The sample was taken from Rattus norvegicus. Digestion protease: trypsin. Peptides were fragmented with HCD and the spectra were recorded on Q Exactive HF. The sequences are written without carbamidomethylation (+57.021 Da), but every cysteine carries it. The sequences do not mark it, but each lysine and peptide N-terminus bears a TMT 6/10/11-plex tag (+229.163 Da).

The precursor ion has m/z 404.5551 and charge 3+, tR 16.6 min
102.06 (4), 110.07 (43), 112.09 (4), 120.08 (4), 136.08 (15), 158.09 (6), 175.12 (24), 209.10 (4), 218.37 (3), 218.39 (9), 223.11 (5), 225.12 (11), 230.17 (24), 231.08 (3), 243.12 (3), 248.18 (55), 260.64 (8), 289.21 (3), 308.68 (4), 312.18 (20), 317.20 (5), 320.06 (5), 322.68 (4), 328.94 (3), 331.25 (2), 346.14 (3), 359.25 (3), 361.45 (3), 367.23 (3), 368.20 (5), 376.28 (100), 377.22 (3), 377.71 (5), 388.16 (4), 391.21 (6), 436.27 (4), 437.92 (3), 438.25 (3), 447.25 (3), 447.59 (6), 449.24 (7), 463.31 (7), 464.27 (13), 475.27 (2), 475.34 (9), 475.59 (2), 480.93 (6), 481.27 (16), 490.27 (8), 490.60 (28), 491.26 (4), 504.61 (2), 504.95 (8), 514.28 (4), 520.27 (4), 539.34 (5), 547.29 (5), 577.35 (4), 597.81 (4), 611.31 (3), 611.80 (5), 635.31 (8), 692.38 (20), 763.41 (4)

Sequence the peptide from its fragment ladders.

The precursor m/z of 404.5551 at charge 3+ translates to a neutral mass of 1210.643 Da.

The y-ion series, read from the C-terminus, with a start of 19.018 (water plus a proton):
y1 175.12: +156.10 = R
y2 312.18: +137.06 = H
y3 449.24: +137.06 = H
y4 520.27: +71.03 = A
y5 635.31: +115.04 = tentatively D
Gap from the last y ion to MH+: 576.34 = a gap that this step does not resolve

Start at 1.007 (a proton) and follow the b series from the N-terminus:
b1 317.20: +316.19 = S with the terminal +229.16
b2 464.27: +147.07 = F
b3 577.35: +113.08 = L/I
b4 692.38: +115.03 = tentatively D
b5 763.41: +71.03 = A
Whole peptide (MH+, less water) minus the last b ion: 430.23 = a gap that this step does not resolve

So far the sequence reads SFL<115.03>AHHR, with masses in place of the unread parts. Read L as L or I.

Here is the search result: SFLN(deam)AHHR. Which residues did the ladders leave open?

- N(deam): calculated 115.027, observed 115.03
The peptide's calculated mass is 1210.641 Da.

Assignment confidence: 99%
Peak labels:
110.07 → imm H
112.09 → imm R-NH3
120.08 → imm F
158.09 → y1-NH3
175.12 → y1
225.12 → y3 2+
230.17 → cleaved tag
260.64 → y4 2+
289.21 → a1
312.18 → y2
317.20 → b1
436.27 → a2
449.24 → y3
464.27 → b2
520.27 → y4
577.35 → b3
635.31 → y5
692.38 → b4
763.41 → b5